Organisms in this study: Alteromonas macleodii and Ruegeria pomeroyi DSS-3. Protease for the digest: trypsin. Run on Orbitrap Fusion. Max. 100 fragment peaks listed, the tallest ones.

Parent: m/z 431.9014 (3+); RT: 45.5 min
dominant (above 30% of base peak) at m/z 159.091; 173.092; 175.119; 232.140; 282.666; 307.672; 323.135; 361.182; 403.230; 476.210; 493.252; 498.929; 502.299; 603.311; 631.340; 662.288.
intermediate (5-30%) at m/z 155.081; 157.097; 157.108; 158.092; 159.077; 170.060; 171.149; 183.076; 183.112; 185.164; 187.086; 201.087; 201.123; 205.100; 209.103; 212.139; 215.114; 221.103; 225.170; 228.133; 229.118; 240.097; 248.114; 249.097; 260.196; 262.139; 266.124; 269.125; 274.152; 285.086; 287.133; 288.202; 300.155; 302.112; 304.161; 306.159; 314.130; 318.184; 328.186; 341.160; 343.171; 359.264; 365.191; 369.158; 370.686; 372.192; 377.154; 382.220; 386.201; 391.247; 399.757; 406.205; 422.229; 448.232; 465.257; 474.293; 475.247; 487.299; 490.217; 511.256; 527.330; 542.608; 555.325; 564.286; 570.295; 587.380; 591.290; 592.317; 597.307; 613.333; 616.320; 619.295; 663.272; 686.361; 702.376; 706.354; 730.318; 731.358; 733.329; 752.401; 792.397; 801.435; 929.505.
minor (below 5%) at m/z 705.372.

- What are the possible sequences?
  VQHQVAEVVER [0.99]

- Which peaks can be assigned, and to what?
  175.12 → y1
304.16 → y2
403.23 → y3
502.30 → y4
631.34 → y5
702.38 → y6
929.51 → y8
465.26 → y8++
228.13 → b2
365.19 → b3
493.25 → b4
592.32 → b5
792.40 → b7
157.11 → y1-H2O
158.09 → y1-NH3
287.13 → y2-NH3
386.20 → y3-NH3
613.33 → y5-H2O
475.25 → b4-H2O
300.16 → int VAE
328.19 → int EVV
Probably co-isolated: EAWDEGR/2 at m/z 431.69, with b2 201.09, y2 232.14, y3 361.18, y4 476.21, y5 662.29, y6 733.33